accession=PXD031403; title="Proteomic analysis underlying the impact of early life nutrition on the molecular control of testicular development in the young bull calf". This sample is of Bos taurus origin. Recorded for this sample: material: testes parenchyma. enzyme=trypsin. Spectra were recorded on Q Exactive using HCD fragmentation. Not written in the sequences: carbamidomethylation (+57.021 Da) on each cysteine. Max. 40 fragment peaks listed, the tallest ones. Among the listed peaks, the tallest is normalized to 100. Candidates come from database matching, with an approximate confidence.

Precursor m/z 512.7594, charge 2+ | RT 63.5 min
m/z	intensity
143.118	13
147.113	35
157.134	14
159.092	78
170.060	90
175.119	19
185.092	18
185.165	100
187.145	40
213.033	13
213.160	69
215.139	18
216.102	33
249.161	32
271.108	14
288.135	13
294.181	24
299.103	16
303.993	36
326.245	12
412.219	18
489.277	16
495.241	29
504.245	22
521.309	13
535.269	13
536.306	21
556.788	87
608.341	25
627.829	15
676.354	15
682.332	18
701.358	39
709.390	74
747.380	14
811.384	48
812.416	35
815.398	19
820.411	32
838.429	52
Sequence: WETSFNLK 0.99
Calculated mass: 1023.5025 Da; Precursor error: +1.7 ppm; Share of listed intensity explained: 24%; Cleavages seen: 5 of 7; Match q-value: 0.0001; From protein: Plasma serine protease inhibitor (SERPINA5, Q9N2I2); Neutral mass: 1023.504 Da
Explained peaks: y1 147.11; y4 521.31; y5 608.34; y6 709.39; y7 838.43; a2 288.14; precursor-NH3^2 504.25; immonium W 159.09
Probable second peptide in the scan: IVIVPSLNPDGREK, 3+, precursor 512.96. Ions: b2 213.16; b3 326.25; y4 489.28; y6 701.36; y7 815.40